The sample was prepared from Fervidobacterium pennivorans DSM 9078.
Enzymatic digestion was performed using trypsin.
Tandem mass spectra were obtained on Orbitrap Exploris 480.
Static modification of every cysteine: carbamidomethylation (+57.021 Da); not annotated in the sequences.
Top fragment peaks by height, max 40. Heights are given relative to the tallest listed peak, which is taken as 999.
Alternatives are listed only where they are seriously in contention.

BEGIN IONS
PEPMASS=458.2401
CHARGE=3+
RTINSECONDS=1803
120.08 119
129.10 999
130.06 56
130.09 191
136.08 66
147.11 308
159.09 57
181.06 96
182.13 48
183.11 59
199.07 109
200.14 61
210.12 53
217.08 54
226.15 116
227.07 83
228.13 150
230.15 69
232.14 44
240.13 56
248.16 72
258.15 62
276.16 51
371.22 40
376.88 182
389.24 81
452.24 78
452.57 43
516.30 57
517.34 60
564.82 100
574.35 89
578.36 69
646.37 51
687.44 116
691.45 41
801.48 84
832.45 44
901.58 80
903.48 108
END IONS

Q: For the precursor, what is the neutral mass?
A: First m/z − 1.00728, then × 3: 1371.698 Da.

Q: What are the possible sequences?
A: EDPKAWEKLEK - almost certain

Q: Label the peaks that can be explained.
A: 129.10 y1-H2O | 130.09 y1-NH3 | 147.11 y1 | 159.09 immonium W | 217.08 a2 | 227.07 b2-H2O | 258.15 y2-H2O | 376.88 y9³⁺ | 389.24 y3 | 452.24 p-H2O³⁺ | 452.57 p-NH3³⁺ | 516.30 y8²⁺ | 517.34 y4 | 564.82 y9²⁺ | 646.37 y5 | 832.45 y6 | 903.48 y7